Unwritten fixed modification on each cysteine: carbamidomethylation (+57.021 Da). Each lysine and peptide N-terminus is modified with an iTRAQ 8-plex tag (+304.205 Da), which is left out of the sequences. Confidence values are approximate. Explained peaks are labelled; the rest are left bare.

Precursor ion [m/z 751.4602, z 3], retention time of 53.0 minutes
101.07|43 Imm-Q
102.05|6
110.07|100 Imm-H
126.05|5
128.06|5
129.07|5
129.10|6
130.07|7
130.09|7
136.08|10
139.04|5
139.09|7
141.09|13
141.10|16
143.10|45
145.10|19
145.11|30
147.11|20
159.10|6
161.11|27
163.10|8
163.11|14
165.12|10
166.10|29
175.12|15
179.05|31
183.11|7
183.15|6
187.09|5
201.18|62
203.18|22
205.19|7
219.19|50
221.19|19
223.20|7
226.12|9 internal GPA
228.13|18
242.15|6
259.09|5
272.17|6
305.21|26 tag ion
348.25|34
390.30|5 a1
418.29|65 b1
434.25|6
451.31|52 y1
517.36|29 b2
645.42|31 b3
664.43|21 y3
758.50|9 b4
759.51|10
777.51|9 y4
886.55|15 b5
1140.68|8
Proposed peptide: IVQIQQVGPAHLNVK
Reliability: firm, 99%
Precursor error: -1.7 ppm
Matched intensity: 40%
Protein match: Heat shock protein 23 (Hsp23, P02516)
Organism: Drosophila melanogaster
Measured neutral mass: 2251.359 Da
Residues the ladder does not order: Q6-H11, N13-V14

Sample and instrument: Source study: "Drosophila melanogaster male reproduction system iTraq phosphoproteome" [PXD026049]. The sample material stems from Drosophila melanogaster. The study asks how Wolbachia (wMel) infection changes the phosphoproteome of the male reproductive system of Drosophila melanogaster, in relation to spermatogenesis. Male reproductive systems from Wolbachia-infected flies and uninfected (Wolbachia-free) flies were compared in three biological replicates each using iTRAQ labelling and phosphopeptide enrichment. Conditions of this sample: material: male reproductive system (testis, accessory gland, ejaculatory duct, ejaculatory bulb); extract: TiO2 phosphopeptide enrichment; mixed conditions: Wolbachia wMel-infected and uninfected males, 3 replicates each. The proteins were cleaved with trypsin. Acquired on Q Exactive HF with HCD.